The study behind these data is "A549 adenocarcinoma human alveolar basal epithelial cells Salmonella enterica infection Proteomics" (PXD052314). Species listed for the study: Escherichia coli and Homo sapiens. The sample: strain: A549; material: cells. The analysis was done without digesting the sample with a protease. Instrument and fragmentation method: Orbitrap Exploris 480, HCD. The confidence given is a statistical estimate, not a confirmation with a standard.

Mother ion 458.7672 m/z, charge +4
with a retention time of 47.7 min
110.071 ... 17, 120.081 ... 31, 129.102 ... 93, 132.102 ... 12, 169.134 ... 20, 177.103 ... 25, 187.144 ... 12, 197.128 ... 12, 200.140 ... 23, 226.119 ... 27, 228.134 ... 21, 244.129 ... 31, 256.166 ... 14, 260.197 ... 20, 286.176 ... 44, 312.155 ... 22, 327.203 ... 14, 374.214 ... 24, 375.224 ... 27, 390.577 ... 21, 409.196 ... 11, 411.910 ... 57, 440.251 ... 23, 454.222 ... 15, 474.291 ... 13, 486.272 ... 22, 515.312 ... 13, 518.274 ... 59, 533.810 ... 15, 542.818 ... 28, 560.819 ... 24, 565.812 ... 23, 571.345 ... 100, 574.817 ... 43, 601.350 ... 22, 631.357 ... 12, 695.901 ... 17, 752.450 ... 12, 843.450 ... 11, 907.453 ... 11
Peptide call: GFKRM[Oxidation]GVDKIIPVDKL
Confidence in the match: 99%
Modifications: oxidation on M5 | Elemental formula: C83H142N22O22S | Precursor error: +0.4 ppm | Intensity explained: 53% | Backbone bonds with an ion: 8 of 15 | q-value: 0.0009 | Organism: Homo sapiens | Precursor neutral mass: 1831.040 Da
Ion assignments: 132.102 is y1, 260.197 is y2, 375.224 is y3, 474.291 is y4, 571.345 is y5, 286.176 is y5(2+), 907.453 is b8, 454.222 is b8(2+), 518.274 is b9(2+), 574.817 is b10(2+), 631.357 is b11(2+), 843.450 is b8-64, 565.812 is b10-18(2+), 177.103 is a2, 169.134 is internal PV-28, 197.128 is internal PV, 244.129 is internal DK, 312.155 is internal PVD, 440.251 is internal PVDK, 120.081 is immonium F